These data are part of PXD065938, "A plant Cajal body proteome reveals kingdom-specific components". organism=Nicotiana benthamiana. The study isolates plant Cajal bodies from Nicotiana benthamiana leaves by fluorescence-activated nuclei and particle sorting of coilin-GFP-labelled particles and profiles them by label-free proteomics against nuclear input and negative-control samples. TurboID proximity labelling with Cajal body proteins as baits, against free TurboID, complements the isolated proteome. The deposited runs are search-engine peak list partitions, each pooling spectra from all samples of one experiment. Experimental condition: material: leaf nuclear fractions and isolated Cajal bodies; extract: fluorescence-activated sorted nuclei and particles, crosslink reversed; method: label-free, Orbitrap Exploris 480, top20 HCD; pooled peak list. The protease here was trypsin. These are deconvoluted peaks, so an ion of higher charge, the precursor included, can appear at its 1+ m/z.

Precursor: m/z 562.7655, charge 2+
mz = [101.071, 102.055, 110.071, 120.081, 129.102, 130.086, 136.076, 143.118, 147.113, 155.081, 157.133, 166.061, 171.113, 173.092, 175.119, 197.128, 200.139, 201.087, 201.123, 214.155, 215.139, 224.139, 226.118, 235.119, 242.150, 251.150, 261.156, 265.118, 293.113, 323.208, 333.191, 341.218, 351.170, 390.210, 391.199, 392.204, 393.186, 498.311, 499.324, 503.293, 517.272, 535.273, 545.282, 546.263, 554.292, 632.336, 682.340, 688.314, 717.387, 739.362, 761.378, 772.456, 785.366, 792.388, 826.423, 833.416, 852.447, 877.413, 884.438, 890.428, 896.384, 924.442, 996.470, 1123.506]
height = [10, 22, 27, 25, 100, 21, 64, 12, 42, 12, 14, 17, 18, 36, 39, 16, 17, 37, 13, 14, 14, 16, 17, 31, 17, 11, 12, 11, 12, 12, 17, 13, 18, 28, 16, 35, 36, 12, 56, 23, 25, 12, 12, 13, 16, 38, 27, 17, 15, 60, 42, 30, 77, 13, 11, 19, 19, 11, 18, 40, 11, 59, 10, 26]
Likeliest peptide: AEYEELGSAR
ID confidence: near certain
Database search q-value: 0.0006; Observed mass: 1123.516 Da; Residues the ladder does not order: A1-E2, S8-A9
Fragment assignments: imm. E = 102.055; imm. Y = 136.076; a2 = 173.092; y1 = 175.119; b2 = 201.087; y3 = 333.191; y4 = 390.210; y5 = 503.293; y6 = 632.336; y7 = 761.378; y8 = 924.442